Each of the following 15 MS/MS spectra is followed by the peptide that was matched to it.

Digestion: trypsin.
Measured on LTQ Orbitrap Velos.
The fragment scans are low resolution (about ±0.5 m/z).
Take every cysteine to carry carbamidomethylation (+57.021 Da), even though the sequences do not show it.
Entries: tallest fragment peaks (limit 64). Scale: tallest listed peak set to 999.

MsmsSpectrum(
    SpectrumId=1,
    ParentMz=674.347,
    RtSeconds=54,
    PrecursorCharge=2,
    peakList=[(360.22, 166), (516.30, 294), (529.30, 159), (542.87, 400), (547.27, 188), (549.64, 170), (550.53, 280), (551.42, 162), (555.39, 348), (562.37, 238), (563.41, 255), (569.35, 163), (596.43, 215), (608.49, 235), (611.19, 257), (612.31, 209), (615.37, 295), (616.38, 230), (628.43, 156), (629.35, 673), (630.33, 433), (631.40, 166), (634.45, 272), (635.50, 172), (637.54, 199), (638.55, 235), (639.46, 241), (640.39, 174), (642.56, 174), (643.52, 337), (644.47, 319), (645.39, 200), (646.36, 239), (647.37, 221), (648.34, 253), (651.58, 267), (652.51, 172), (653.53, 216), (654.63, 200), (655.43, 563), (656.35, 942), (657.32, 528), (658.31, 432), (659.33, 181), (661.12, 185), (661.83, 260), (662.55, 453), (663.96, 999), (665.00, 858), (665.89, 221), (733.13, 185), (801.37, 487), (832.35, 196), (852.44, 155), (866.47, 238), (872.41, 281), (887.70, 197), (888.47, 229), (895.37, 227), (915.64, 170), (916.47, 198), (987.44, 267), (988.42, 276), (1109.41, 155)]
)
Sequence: GVGFDAGEVGVVNK, 0.99
Modifications: none
Calculated monoisotopic mass: 1346.6830 Da
Neutral mass: 1346.679 Da
Ion assignments:
360.22  y3+
516.30  y5+
547.27  b6+
596.43  y12++
615.37  y6+
801.37  y8+
832.35  b9+
872.41  y9+
987.44  y10+
988.42  b11+

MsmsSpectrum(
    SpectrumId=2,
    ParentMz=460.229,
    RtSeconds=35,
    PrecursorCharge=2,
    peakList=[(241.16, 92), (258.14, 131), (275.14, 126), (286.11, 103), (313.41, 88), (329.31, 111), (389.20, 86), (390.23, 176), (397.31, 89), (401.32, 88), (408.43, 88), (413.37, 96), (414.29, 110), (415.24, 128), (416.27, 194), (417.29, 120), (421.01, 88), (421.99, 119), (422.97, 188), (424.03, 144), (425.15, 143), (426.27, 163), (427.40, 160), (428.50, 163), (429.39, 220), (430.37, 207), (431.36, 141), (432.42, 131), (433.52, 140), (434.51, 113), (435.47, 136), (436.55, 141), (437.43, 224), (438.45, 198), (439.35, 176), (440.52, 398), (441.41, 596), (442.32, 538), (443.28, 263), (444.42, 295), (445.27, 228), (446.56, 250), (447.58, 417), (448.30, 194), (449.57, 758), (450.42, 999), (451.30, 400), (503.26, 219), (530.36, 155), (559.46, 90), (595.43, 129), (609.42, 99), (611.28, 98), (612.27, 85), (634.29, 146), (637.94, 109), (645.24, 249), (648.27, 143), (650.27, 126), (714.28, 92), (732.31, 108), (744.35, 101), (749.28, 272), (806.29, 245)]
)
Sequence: LGDMLDQK, 0.90
Modifications: none
Calculated monoisotopic mass: 918.4481 Da
Neutral mass: 918.443 Da
Ion assignments:
258.14  a3+ or y2-NH3+
275.14  y2+
286.11  b3+
390.23  y3+
503.26  y4+
634.29  y5+
645.24  b6+
732.31  y6-NH3+
749.28  y6+
806.29  y7+

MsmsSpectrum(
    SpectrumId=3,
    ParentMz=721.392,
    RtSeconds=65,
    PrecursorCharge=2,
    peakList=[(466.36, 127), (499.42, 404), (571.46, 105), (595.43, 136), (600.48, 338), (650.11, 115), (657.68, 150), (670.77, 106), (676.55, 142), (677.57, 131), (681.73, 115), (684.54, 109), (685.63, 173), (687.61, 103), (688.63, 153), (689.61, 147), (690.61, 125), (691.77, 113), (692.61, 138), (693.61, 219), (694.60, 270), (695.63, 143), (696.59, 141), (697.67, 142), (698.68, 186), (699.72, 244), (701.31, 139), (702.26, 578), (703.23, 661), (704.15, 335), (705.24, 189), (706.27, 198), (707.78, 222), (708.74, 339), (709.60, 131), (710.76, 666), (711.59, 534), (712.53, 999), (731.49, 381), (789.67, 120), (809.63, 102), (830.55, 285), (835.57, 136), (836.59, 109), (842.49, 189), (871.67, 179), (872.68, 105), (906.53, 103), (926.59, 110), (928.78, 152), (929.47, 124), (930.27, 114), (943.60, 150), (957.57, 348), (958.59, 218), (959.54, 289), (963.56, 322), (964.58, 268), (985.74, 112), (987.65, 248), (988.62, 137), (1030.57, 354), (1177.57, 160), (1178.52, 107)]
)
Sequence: QLGIAEVMTPGGIR, 0.99
Modifications: none
Calculated monoisotopic mass: 1440.7759 Da
Neutral mass: 1440.769 Da
Ion assignments:
466.36  b5-NH3+
499.42  y5+
595.43  b6-NH3+
600.48  y6+
657.68  y13++
712.53  precursor-H2O++
731.49  y7+
830.55  y8+
842.49  b8+
926.59  b9-NH3+
943.60  b9+
959.54  y9+
1030.57  y10+

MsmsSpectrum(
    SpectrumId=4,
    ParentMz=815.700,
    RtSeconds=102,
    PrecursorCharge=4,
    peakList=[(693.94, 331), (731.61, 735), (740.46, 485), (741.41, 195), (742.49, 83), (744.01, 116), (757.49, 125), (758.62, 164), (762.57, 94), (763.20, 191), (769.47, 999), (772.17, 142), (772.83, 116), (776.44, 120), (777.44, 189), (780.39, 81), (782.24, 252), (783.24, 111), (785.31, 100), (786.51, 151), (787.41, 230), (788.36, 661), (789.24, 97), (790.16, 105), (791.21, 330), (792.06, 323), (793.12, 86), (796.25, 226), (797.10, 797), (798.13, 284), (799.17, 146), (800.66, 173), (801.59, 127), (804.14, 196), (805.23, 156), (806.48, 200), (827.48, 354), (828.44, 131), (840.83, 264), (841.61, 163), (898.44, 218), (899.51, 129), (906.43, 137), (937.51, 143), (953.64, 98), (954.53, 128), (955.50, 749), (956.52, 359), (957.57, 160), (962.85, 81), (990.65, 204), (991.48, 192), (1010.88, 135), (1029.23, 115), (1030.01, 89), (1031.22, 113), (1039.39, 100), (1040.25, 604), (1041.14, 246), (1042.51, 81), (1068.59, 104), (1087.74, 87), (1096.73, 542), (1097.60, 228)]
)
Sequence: LVAQNPVSYNFHVPLADGGVLLGASPELLLR, 0.90
Modifications: none
Calculated monoisotopic mass: 3258.7765 Da
Neutral mass: 3258.771 Da
Ion assignments:
740.46  y6+
741.41  y6+ 13C
791.21  y16++
827.48  y7+
828.44  y7+ 13C
898.44  y8+
899.51  y8+ 13C
955.50  y9+
956.52  y9+ 13C
990.65  b19++
1040.25  b20++
1068.59  y10+
1087.74  y21++ or b21-H2O++
1096.73  b21++

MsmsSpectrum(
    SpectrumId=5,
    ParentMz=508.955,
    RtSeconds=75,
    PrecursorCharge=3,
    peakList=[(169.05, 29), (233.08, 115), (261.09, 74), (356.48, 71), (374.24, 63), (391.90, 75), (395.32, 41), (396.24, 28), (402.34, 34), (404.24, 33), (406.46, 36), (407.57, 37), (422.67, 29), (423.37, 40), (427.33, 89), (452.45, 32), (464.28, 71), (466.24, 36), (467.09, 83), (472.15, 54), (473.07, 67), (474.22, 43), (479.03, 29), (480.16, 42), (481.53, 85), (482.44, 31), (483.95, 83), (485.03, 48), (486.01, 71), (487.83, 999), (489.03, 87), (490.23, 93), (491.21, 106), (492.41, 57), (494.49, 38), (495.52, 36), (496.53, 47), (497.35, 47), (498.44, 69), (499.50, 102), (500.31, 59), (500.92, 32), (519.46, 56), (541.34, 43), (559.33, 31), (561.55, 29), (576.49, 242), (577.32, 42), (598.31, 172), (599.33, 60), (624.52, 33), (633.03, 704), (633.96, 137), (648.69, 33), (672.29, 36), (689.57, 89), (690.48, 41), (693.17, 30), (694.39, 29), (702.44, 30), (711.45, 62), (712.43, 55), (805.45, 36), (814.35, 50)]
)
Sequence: M[Oxidation]LLNALAALGHSGIK, 0.99
Modifications: oxidation on M1
Calculated monoisotopic mass: 1523.8494 Da
Neutral mass: 1523.843 Da
Ion assignments:
233.08  a2+
261.09  b2+
374.24  b3+
404.24  y4+
427.33  y9++
483.95  y10++ or b10-H2O++
541.34  y5+
559.33  b5+
576.49  y12++
598.31  y6+
599.33  y6+ 13C
633.03  y13++
672.29  b6+
689.57  y14++
711.45  y7+
814.35  b8+

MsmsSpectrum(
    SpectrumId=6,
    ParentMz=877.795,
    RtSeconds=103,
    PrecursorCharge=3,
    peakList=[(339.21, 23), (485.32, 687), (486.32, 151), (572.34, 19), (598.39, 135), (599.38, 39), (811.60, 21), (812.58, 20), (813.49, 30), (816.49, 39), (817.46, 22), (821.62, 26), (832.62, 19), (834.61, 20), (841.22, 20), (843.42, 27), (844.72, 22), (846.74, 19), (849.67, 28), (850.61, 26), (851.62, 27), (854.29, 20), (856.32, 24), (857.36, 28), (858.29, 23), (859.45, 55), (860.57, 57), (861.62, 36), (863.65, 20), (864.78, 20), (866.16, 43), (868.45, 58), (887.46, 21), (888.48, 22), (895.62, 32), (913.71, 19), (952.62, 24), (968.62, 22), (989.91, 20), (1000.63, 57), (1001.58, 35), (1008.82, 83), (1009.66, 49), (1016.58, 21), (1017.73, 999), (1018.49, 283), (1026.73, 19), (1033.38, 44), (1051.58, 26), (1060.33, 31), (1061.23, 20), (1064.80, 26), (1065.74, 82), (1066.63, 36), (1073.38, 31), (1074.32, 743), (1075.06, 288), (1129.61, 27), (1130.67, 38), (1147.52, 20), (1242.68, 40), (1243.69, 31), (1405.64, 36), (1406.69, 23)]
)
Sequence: [Gln->pyro-Glu]-QPLHIPFAIELYDNEGNVIPLQK, 0.99
Modifications: cyclisation to pyroglutamate on the N-terminus
Calculated monoisotopic mass: 2630.3744 Da
Neutral mass: 2630.363 Da
Ion assignments:
485.32  y4+
486.32  y4+ 13C
572.34  b5+
598.39  y5+
599.38  y5+ 13C
811.60  y7+
868.45  y8+
887.46  b8+
1000.63  b9+
1001.58  b9+ 13C
1008.82  b18-H2O++
1017.73  b18++
1074.32  b19++
1129.61  b10+
1242.68  b11+
1243.69  b11+ 13C
1405.64  b12+
1406.69  b12+ 13C

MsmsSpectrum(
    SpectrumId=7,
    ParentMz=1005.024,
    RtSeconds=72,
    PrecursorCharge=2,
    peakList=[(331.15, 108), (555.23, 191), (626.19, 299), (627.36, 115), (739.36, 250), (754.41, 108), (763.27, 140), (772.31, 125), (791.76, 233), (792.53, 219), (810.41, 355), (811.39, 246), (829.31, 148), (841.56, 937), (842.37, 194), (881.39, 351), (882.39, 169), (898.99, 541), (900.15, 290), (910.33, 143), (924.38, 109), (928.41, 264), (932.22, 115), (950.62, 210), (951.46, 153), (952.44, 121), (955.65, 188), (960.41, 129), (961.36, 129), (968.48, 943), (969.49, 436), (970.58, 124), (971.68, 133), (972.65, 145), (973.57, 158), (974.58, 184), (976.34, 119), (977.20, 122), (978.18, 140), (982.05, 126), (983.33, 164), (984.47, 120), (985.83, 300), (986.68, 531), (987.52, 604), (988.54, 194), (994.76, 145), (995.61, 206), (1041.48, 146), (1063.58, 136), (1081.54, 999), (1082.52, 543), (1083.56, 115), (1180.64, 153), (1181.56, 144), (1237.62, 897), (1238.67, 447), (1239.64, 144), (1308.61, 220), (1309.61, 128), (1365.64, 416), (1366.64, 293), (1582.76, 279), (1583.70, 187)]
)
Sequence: VLDVGCGAGVLSAALASHSPK, 0.99
Modifications: only the fixed ones
Calculated monoisotopic mass: 2008.0412 Da
Neutral mass: 2008.033 Da
Ion assignments:
331.15  y3+
555.23  y5+
626.19  y6+ or b6-H2O+
739.36  y7+
754.41  b8-H2O+ or y16-H2O++
763.27  y16++
772.31  b8+
791.76  y17++
810.41  y8+
829.31  b9+
841.56  y18++
881.39  y9+
882.39  y9+ 13C
898.99  y19++
910.33  b10-H2O+
928.41  b10+
955.65  y20++
968.48  y10+
969.49  y10+ 13C
1041.48  b11+
1063.58  y11-H2O+
1081.54  y11+
1082.52  y11+ 13C
1180.64  y12+
1237.62  y13+
1238.67  y13+ 13C
1308.61  y14+
1309.61  y14+ 13C
1365.64  y15+
1366.64  y15+ 13C
1582.76  y17+
1583.70  y17+ 13C

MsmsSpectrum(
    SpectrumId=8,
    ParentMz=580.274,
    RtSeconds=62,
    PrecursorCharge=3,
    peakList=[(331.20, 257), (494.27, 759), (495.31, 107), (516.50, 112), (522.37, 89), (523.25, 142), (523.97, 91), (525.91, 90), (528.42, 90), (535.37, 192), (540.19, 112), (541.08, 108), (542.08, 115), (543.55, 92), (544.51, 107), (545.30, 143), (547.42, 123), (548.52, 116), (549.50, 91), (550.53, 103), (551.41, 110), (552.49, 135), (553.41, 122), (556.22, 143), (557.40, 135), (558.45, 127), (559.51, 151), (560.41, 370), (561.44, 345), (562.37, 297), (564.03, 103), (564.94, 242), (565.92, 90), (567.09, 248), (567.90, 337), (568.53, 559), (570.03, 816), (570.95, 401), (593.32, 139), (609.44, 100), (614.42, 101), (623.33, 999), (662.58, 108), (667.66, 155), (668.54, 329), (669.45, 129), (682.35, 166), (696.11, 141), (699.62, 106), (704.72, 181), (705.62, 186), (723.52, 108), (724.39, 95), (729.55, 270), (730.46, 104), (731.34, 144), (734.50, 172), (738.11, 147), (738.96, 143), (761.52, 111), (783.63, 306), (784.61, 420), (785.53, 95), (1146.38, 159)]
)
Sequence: IPAWYDNDGNVYVGR, 0.90
Modifications: none
Calculated monoisotopic mass: 1737.8111 Da
Neutral mass: 1737.800 Da
Ion assignments:
331.20  y3+
494.27  y4+
495.31  y4+ 13C
593.32  y5+
623.33  b11++
704.72  b12++
729.55  y12++
1146.38  b10+

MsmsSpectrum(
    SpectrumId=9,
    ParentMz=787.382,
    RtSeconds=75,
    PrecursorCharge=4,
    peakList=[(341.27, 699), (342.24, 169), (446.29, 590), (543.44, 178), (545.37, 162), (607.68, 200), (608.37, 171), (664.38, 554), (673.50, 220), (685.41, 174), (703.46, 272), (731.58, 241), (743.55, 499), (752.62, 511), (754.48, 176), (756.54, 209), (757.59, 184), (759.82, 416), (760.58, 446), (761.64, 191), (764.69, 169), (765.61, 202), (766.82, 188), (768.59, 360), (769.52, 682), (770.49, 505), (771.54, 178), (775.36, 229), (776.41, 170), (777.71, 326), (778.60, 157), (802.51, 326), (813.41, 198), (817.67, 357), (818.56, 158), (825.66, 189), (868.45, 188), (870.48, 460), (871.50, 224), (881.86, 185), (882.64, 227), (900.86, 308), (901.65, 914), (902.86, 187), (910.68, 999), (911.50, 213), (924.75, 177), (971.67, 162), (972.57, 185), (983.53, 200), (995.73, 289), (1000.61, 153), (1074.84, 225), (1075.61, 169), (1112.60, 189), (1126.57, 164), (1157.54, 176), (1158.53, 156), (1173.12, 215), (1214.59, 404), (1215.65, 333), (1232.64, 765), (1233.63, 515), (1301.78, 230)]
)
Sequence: [Gln->pyro-Glu]-QVMVYTHDSIGLGEDGPTHQPVEQVASLR, 0.99
Modifications: cyclisation to pyroglutamate on the N-terminus
Calculated monoisotopic mass: 3145.5139 Da
Neutral mass: 3145.499 Da
Ion assignments:
446.29  y4+
545.37  y5+
607.68  y17+++ or b11++
664.38  b12++ or y19+++
673.50  y6+
731.58  y13++
759.82  y14++
769.52  y22+++
802.51  y7+
817.67  y15++
825.66  b23+++
868.45  b24+++
881.86  y16++
901.65  y8+
910.68  y17++
995.73  y19++
1126.57  y10+
1157.54  b10+
1158.53  b10+ 13C
1173.12  b22++
1214.59  b11+
1215.65  b11+ 13C
1301.78  b24++

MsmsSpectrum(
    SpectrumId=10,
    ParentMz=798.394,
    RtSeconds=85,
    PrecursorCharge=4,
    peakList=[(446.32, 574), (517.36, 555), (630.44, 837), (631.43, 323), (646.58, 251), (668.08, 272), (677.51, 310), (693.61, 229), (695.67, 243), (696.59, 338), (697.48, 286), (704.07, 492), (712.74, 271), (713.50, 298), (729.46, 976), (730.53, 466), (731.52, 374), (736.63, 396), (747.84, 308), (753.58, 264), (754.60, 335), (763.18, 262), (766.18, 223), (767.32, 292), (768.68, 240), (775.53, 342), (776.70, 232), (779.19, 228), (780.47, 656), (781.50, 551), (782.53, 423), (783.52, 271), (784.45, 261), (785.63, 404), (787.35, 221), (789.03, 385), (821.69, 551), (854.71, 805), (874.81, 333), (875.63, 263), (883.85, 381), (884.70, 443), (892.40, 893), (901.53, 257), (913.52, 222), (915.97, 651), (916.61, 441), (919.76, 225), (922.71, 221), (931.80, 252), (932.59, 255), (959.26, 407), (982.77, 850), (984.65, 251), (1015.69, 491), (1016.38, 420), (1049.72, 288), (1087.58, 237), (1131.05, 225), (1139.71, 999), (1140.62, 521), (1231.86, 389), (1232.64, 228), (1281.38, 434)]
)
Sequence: GKGM[Oxidation]NTAVGDEGGYAPNLGSNAEALAVIAEAVK, 0.90
Modifications: oxidation on M4
Calculated monoisotopic mass: 3189.5612 Da
Neutral mass: 3189.547 Da
Ion assignments:
446.32  y4+
517.36  y5+
630.44  y6+
631.43  y6+ 13C
677.51  b14++
693.61  y14++
729.46  y7+
730.53  y7+ 13C
775.53  b8+
874.81  b18++
883.85  y18++
913.52  y9+
919.76  y19++
984.65  y10+
1139.71  b24++
1231.86  b26++
1281.38  b27++

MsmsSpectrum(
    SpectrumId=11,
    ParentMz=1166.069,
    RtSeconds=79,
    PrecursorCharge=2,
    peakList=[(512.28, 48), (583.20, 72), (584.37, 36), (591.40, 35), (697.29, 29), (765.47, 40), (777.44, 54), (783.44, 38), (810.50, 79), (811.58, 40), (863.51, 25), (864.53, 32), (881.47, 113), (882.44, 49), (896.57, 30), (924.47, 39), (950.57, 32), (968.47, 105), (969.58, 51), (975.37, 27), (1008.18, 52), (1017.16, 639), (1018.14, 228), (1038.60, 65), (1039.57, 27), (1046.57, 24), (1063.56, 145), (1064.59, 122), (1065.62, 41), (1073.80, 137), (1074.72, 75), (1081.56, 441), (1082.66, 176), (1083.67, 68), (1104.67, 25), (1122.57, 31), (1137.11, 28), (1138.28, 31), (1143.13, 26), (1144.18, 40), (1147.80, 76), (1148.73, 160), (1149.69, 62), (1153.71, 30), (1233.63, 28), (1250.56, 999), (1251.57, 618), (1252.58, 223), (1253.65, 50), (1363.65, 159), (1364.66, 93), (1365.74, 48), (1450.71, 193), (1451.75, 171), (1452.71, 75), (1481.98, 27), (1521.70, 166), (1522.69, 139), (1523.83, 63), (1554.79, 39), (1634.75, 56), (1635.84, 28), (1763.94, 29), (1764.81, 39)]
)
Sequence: GQLPGDEIASLPDNFSVESVEK, 0.99
Modifications: none
Calculated monoisotopic mass: 2330.1278 Da
Neutral mass: 2330.123 Da
Ion assignments:
591.40  y5+
697.29  b7+
777.44  y7+
810.50  b8+
811.58  b8+ 13C
863.51  b9-H2O+
864.53  b9-NH3+
881.47  b9+
924.47  y8+
950.57  b10-H2O+
968.47  b10+
969.58  b10+ 13C
1017.16  y19++
1038.60  y9+
1039.57  y9+ 13C
1063.56  b11-H2O+
1064.59  b11-H2O+ 13C
1073.80  y20++
1081.56  b11+
1082.66  b11+ 13C
1233.63  y11-NH3+
1250.56  y11+
1251.57  y11+ 13C
1363.65  y12+
1364.66  y12+ 13C
1450.71  y13+
1451.75  y13+ 13C
1521.70  y14+
1522.69  y14+ 13C
1554.79  b15+
1634.75  y15+
1635.84  y15+ 13C
1763.94  y16+

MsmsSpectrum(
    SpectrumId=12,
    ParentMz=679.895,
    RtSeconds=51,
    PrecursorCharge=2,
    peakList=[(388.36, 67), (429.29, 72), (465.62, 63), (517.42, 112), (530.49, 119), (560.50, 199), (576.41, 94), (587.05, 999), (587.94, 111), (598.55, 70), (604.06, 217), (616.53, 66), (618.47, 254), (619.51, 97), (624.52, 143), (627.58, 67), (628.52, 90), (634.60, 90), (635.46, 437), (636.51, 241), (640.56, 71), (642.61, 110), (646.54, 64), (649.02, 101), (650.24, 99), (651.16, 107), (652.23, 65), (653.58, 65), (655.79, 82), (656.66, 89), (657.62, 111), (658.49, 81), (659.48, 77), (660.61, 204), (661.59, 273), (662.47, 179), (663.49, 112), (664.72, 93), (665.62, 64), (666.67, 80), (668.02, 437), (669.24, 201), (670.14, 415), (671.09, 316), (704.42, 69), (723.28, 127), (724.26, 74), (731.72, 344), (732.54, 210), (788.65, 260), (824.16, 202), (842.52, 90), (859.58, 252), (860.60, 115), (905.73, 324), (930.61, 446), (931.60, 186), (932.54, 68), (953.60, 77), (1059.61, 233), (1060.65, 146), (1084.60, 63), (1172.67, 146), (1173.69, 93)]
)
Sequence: SVLEAQLTELKK, 0.99
Modifications: none
Calculated monoisotopic mass: 1357.7817 Da
Neutral mass: 1357.775 Da
Ion assignments:
388.36  y3+
429.29  b4+
517.42  y4+
530.49  y9++
587.05  y10++
618.47  y5+
619.51  y5+ 13C
627.58  y11-H2O++
628.52  b6+
731.72  y6+
732.54  y6+ 13C
842.52  b8+
859.58  y7+
860.60  y7+ 13C
930.61  y8+
931.60  y8+ 13C
953.60  b9-H2O+
1059.61  y9+
1060.65  y9+ 13C
1084.60  b10+
1172.67  y10+
1173.69  y10+ 13C

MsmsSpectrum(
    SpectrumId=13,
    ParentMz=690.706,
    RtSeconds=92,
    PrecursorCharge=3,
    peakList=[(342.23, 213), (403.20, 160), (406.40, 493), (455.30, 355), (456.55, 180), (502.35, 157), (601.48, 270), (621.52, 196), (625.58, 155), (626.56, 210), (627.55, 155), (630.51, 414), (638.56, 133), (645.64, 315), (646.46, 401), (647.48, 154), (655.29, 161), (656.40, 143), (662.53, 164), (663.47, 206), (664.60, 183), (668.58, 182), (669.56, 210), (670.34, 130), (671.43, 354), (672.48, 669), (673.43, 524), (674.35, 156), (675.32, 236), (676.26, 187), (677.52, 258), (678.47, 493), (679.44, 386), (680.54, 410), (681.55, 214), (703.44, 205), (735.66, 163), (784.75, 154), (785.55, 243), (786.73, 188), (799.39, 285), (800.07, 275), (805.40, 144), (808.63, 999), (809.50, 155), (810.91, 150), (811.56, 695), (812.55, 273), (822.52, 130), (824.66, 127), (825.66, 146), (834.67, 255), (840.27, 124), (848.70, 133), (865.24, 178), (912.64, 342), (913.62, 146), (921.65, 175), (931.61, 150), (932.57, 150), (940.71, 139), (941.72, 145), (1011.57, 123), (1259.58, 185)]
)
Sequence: VELLPENSEFTPIVVDLR, 0.99
Modifications: none
Calculated monoisotopic mass: 2069.1045 Da
Neutral mass: 2069.096 Da
Ion assignments:
342.23  b3+
403.20  y3+
406.40  y7++
455.30  b4+
502.35  y4+
601.48  y5+
621.52  b11-H2O++
630.51  b11++
638.56  y11++
663.47  b6-H2O+
735.66  b13++
808.63  y14++
811.56  y7+
812.55  y7+ 13C
825.66  b15-H2O++
834.67  b15++
865.24  y15++
912.64  y8+
913.62  y8+ 13C
921.65  y16++
1011.57  b9+
1259.58  b11+

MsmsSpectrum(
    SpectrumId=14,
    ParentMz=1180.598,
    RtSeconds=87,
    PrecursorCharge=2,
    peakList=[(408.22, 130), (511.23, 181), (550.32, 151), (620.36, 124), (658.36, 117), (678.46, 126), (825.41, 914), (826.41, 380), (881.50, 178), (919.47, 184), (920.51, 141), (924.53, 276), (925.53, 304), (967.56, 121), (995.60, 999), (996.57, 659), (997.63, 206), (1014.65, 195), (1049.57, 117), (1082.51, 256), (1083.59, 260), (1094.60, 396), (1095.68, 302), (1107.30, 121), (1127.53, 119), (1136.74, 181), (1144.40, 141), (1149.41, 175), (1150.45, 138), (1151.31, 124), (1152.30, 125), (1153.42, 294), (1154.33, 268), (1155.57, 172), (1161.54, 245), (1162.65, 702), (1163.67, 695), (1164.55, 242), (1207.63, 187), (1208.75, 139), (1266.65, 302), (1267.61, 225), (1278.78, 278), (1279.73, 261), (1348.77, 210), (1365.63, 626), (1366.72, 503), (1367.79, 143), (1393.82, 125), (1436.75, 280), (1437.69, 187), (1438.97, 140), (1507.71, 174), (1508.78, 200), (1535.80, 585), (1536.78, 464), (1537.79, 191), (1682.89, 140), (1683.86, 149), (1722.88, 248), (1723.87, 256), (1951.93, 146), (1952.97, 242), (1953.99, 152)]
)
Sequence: GHTLTQSQNDALVAVFQAAFNK, 0.99
Modifications: none
Calculated monoisotopic mass: 2359.1921 Da
Neutral mass: 2359.181 Da
Ion assignments:
408.22  y3+
550.32  y5+
620.36  b6-H2O+
678.46  y6+
825.41  y7+
826.41  y7+ 13C
924.53  y8+
967.56  b9+
995.60  y9+
996.57  y9+ 13C
1082.51  b10+
1083.59  y20++
1094.60  y10+
1095.68  y10+ 13C
1152.30  y21++
1153.42  b11+
1154.33  b11+ 13C
1207.63  y11+
1208.75  y11+ 13C
1266.65  b12+
1267.61  b12+ 13C
1278.78  y12+
1279.73  y12+ 13C
1348.77  b13-NH3+
1365.63  b13+
1366.72  b13+ 13C
1393.82  y13+
1436.75  b14+
1437.69  b14+ 13C
1507.71  y14+ or a15+
1535.80  b15+
1536.78  b15+ 13C
1682.89  b16+
1683.86  b16+ 13C
1722.88  y16+
1723.87  y16+ 13C
1951.93  y18+
1952.97  b19+
1953.99  b19+ 13C

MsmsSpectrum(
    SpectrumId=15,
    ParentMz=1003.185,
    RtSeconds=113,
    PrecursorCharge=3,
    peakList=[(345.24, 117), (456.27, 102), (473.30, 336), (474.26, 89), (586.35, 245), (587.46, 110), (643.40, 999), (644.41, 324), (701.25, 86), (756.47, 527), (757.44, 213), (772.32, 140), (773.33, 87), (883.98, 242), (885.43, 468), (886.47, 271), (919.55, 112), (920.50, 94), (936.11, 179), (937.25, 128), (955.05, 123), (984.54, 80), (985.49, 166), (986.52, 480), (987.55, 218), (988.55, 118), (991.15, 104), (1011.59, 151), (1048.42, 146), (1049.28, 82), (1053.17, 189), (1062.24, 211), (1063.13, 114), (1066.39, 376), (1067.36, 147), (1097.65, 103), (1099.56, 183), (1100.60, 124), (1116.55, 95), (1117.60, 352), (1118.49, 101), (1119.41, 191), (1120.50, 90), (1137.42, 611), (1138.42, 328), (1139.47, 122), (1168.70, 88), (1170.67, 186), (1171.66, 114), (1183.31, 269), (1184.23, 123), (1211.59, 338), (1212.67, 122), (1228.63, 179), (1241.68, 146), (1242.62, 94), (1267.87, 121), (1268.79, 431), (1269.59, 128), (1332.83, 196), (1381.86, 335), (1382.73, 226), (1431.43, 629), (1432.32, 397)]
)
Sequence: TTAAACLM[Oxidation]TEAPSFANLAALTELGIQVVK, 0.90
Modifications: oxidation on M8
Calculated monoisotopic mass: 3006.5406 Da
Neutral mass: 3006.533 Da
Ion assignments:
345.24  y3+
456.27  y4-NH3+
473.30  y4+
474.26  y4+ 13C
586.35  y5+
587.46  y5+ 13C
643.40  y6+
644.41  y6+ 13C
756.47  y7+
757.44  y7+ 13C
883.98  b17++
885.43  y8+
886.47  y8+ 13C
919.55  b18++
936.11  y18++
955.05  b19++
986.52  y9+
987.55  y9+ 13C
1011.59  b20++
1048.42  b10-H2O+
1049.28  b10-H2O+ 13C
1053.17  b21-H2O++
1062.24  b21++
1066.39  b10+
1067.36  b10+ 13C
1099.56  y10+
1100.60  y10+ 13C
1117.60  b22-H2O++
1119.41  b11-H2O+
1120.50  b11-H2O+ 13C
1137.42  b11+
1138.42  b11+ 13C
1170.67  y11+
1171.66  y11+ 13C
1183.31  b23++
1211.59  b24++
1241.68  y12+
1242.62  y12+ 13C
1381.86  b27++
1431.43  b28++